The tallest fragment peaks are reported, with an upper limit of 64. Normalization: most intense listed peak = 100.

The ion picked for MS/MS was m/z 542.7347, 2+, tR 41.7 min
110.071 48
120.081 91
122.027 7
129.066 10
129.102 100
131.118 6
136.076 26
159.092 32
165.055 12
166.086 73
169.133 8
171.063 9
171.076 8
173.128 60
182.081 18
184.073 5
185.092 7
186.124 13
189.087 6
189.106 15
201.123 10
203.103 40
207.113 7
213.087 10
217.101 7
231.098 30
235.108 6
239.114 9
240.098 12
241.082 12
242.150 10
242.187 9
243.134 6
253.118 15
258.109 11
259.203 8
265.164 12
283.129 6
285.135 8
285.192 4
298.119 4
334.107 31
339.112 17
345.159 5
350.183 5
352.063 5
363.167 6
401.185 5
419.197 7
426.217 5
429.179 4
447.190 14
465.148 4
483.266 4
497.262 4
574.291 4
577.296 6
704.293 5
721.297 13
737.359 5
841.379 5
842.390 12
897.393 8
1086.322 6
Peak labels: 166.086 [y(1) +F] | 253.118 [y(2) +S] | 231.098 [b(2) +TE] | 334.107 [b(3) +C] | 447.190 [b(4) +I] | 704.293 [b(6) +QE] | 235.108 [y(2)-H2O] | 363.167 [y(3)-H2O] | 213.087 [b(2)-H2O] | 429.179 [b(4)-H2O] | 203.103 [a(2)] | 419.197 [a(4)] | 345.159 [int. CIQ] | 120.081 [imm. F]
First choice: TECIQEQSF
Probability: 99%
Not ruled out: -
Mods: none; Elemental formula: C45H69N11O18S; Bonds covered: 6 of 8; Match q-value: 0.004; Protein match: Integrin beta-2 (ITGB2, P05107); Protein positions: 418-426; Taxon: Homo sapiens; Neutral mass: 1083.455 Da; Order taken from the database: T1-E2, Q5-E6

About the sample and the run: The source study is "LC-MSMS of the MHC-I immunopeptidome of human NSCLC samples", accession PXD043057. Organism: Homo sapiens. Experimental condition: material: lung tumor tissue; clinical group: non-small cell lung carcinoma; extract: MHC class I immunoprecipitation (W6/32), eluted peptides. No enzymatic digestion preceded the measurement of these peptides. Data were collected on orbitrap.